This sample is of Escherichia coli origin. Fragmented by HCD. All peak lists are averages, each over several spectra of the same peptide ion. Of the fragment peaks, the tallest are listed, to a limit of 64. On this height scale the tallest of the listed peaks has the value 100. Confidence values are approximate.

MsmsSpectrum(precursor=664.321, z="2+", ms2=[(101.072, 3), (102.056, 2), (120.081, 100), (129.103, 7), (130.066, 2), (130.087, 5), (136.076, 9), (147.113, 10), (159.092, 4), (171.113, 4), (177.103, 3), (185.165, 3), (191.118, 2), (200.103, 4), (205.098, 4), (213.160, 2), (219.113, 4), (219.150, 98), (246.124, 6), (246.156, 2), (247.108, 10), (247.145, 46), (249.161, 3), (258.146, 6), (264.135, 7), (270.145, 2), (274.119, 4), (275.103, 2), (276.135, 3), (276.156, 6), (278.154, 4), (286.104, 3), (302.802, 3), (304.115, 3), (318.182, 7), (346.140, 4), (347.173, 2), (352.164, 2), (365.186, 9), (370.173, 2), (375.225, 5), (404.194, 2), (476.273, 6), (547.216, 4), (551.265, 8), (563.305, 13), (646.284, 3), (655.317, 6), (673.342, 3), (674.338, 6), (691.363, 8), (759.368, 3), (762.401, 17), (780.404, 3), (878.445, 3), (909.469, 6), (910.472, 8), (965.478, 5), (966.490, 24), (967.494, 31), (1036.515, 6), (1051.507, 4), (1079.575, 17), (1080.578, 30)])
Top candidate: QYASDVLWSMK
P(correct): 99%
Next best: none in contention
Mods: none; Molecular formula: C60H90N14O18S; Intensity explained: 17%; Cleavages seen: 7 of 10; Order not shown by the fragments: Q1-Y2, D5-L7
What each peak is:
101.072  a1
129.103  y1-H2O
130.087  y1-NH3
136.076  immonium Y
147.113  y1
159.092  immonium W
264.135  a2
274.119  b2-H2O
275.103  b2-NH3
278.154  y2
346.140  b3-NH3
347.173  y3-H2O
365.186  y3
547.216  b5-H2O
551.265  y4
646.284  b6-H2O
655.317  prec-H2O²⁺
759.368  b7-H2O
878.445  y7
965.478  y8
1036.515  y9